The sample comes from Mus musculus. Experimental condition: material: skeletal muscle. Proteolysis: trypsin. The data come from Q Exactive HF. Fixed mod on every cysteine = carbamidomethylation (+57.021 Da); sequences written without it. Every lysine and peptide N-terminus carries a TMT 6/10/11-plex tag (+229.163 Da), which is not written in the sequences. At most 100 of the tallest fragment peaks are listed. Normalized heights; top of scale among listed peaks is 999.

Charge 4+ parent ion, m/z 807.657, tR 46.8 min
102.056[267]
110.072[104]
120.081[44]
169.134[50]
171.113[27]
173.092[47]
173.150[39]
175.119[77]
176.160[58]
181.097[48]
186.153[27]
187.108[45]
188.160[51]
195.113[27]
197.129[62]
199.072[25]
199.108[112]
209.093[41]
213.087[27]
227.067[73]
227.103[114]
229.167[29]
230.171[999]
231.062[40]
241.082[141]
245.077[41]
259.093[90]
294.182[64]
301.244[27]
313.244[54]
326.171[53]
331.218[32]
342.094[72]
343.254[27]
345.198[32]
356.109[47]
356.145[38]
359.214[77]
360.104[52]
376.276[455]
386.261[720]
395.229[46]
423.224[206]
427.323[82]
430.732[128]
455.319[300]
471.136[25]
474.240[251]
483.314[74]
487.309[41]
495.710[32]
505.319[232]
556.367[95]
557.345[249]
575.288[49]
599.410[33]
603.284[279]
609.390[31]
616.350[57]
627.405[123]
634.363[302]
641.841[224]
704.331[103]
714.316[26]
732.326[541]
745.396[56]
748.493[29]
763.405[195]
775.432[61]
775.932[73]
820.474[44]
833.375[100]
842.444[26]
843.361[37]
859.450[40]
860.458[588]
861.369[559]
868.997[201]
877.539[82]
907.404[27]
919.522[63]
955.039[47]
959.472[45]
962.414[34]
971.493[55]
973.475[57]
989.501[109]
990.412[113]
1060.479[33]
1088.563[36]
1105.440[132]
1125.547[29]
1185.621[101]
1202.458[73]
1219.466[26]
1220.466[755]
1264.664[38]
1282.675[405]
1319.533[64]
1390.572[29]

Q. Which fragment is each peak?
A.
ion	m/z
y1	376.276
y2	505.319
y3	634.363
y4	763.405
y5	860.458
y5²⁺	430.732
y6	989.501
y7	1088.563
y8	1185.621
y9	1282.675
y9²⁺	641.841
y10²⁺	820.474
y11²⁺	868.997
y12²⁺	919.522
y13²⁺	955.039
b1	359.214
b2	474.240
b3	603.284
b4	732.326
b5	861.369
b6	990.412
b7	1105.440
b8	1220.466
b9	1319.533
b10	1390.572
b13²⁺	973.475
y2-H2O	487.309
y3-H2O	616.350
y4-H2O	745.396
y5-H2O	842.444
y6-H2O	971.493
y9-H2O	1264.664
b4-H2O	714.316
b5-H2O	843.361
b8-H2O	1202.458
a1	331.218
a3	575.288
a4	704.331
a5	833.375
a6	962.414
PV-CO internal	169.134
VA internal	171.113
AT internal	173.092
TP-H2O internal	181.097
PP internal	195.113
PV internal	197.129
TP internal	199.108
EP-H2O internal	209.093
DE-H2O internal	227.067
EP internal	227.103
DD internal	231.062
EE-H2O internal	241.082
DE internal	245.077
EE internal	259.093
PPV internal	294.182
PVE internal	326.171
EDD-H2O internal	342.094
EPE internal	356.145
EDD internal	360.104
PPVE internal	423.224
PK-CO internal	427.323
PK internal	455.319
TPK internal	556.367
ATPK internal	627.405
PKPPV internal	748.493
PKPPVE internal	877.539
immonium E	102.056
cleaved tag	230.171

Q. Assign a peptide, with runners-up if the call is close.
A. EDEEEEDDVATPKPPVEPEEEK (confidence 99%)

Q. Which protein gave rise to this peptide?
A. Cytoplasmic dynein 1 intermediate chain 2 (Dync1i2, O88487), residues 144 to 165.

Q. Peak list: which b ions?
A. b1, b2, b3, b4, b5, b6, b7, b8, b9, b10 and b13.